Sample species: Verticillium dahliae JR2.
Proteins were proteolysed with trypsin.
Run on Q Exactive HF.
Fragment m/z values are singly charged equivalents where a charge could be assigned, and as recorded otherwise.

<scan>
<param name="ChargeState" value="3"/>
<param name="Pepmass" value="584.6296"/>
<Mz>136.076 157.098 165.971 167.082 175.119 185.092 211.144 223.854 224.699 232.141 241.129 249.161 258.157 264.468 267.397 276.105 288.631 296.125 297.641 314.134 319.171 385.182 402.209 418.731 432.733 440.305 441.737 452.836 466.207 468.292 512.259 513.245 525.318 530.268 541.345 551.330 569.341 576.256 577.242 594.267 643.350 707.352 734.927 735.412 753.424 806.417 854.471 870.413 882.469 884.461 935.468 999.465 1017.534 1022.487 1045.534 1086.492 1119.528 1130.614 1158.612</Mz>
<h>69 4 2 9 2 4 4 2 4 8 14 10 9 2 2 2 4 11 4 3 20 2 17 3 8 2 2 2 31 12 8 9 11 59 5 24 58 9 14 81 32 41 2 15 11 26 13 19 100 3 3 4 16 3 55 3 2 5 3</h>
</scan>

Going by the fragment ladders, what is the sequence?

The precursor ion (m/z 584.6296, charge 3+) has a neutral mass of 1750.867 Da.

y ladder, read from the C-terminal end, beginning with water plus a proton (19.018):
y1 175.119: +156.101 = R
y2 232.141: +57.022 = G
y3 319.171: +87.030 = S
y4 466.207: +147.036 = M(+15.99)
y5 594.267: +128.060 = Q
y6 707.352: +113.085 = L/I
y7 870.413: +163.061 = Y
y8 999.465: +129.052 = E
y9 1086.492: +87.027 = S
From the last y ion up to MH+: 665.38 = a gap (residues unknown)

b series, read from the N-terminus, starting from a proton (1.007):
b2 258.157: +257.150 = a mass that would fit E + K, or R + T
b4 468.292: +210.135 = a mass that would fit L/I + P
b5 569.341: +101.049 = T
b7 753.424: +184.083 = a mass that would fit P + S
b8 882.469: +129.045 = E
b9 1045.534: +163.065 = Y
b10 1158.612: +113.078 = L/I

The complement of y 1086.492 lies 97.05 from b 569.341: P

Combined: <gap 257.150><gap 210.135>TPSEYLQM(ox)SGR. These steps give only the mass of each gap. Mass does not tell L from I, so L stands for either.

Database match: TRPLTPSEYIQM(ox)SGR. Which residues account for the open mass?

Gap 257.150 -> TR (257.149)
Gap 210.135 -> PL (210.137)
Peptide mass: 1750.867 Da (calculated).

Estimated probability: 99%
Annotation: 136.076 Imm-Y; 157.098 internal-PS-CO; 167.082 internal-PS-H2O; 175.119 y1; 185.092 internal-PS; 211.144 internal-PL; 232.141 y2; 241.129 b2-NH3; 258.157 b2; 288.631 y5-H2O++; 296.125 internal-PSE-H2O; 297.641 y5++; 314.134 internal-PSE; 319.171 y3; 402.209 y4-CH4SO; 432.733 b8-H2O++; 441.737 b8++; 466.207 y4; 468.292 b4; 530.268 y5-CH4SO; 541.345 a5; 551.330 b5-H2O; 569.341 b5; 576.256 y5-H2O; 577.242 y5-NH3; 594.267 y5; 643.350 y6-CH4SO; 707.352 y6; 735.412 b7-H2O; 753.424 b7; 806.417 y7-CH4SO; 854.471 a8; 870.413 y7; 882.469 b8; 999.465 y8; 1017.534 a9; 1022.487 y9-CH4SO; 1045.534 b9; 1086.492 y9; 1130.614 a10; 1158.612 b10